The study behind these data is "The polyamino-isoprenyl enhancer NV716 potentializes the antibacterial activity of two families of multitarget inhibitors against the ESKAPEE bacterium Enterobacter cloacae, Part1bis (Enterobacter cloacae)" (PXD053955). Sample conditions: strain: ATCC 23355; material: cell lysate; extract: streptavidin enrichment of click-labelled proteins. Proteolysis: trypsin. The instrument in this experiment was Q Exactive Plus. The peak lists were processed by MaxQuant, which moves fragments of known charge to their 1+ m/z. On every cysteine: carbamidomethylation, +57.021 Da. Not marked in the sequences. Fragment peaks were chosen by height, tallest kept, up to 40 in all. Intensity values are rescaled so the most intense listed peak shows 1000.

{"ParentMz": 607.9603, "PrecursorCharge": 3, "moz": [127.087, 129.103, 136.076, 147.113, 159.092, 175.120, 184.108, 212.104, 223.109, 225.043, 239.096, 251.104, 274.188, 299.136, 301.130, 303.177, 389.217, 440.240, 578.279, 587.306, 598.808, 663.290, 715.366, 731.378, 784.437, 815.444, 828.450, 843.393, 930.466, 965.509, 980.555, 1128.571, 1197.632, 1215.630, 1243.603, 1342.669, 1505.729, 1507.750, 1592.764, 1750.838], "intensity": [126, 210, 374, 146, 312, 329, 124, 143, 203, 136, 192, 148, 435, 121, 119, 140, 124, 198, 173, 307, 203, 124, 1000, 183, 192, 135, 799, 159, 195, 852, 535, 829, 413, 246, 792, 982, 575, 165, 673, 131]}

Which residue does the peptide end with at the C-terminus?
Arginine, symbol R.

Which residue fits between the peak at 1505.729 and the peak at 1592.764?
The difference is 87.035, which corresponds to serine (S), residue mass 87.032.

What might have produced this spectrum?
AGTSYVDYHIQFHQR 99%

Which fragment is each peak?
{"175.120": "y1 +R", "303.177": "y2 +Q", "440.240": "y3 +H", "587.306": "y4 +F", "715.366": "y5 +Q", "828.450": "y6 +I", "965.509": "y7 +H", "1128.571": "y8 +Y", "1243.603": "y9 +D", "1342.669": "y10 +V", "1505.729": "y11 +Y", "1592.764": "y12 +S", "1750.838": "y14 +GT", "212.104": "b3-H2O", "299.136": "b4-H2O", "223.109": "internal SY-CO", "251.104": "internal SY", "301.130": "internal YH", "389.217": "internal IQF", "136.076": "Imm-Y"}

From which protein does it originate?
Xaa-Pro dipeptidase (pepQ, A0AAW6NPZ9), residues 290 to 304; it is shared, with other genes numbering 1.